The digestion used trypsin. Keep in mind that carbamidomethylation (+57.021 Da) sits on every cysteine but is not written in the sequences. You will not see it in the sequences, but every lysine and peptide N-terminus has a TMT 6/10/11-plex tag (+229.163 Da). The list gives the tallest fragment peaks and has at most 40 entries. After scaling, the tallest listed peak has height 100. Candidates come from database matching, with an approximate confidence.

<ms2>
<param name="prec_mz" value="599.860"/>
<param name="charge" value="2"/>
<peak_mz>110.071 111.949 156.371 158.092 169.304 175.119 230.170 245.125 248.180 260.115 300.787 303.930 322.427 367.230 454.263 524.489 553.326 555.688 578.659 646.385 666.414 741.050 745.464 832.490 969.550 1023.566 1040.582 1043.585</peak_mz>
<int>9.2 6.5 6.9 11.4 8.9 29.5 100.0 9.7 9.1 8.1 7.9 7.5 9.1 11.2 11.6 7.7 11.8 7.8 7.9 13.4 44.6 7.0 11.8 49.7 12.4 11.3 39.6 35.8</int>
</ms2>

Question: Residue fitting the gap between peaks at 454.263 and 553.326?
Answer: The peaks are 99.063 apart, matching valine (V) with residue mass 99.068.

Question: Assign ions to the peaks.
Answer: [(230.17, "intact tag"), (832.49, "y(8)"), (666.41, "b(4)"), (175.12, "y(1)"), (646.39, "y(6)"), (745.46, "y(7)"), (553.33, "b(3)"), (454.26, "b(2)"), (158.09, "y(1)-NH3"), (367.23, "b(1)"), (245.13, "y(2)-NH3"), (110.07, "imm(H)")]

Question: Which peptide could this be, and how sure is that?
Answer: HSVLLSASR, confident, 98%

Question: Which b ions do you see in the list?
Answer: b1, b2, b3 and b4.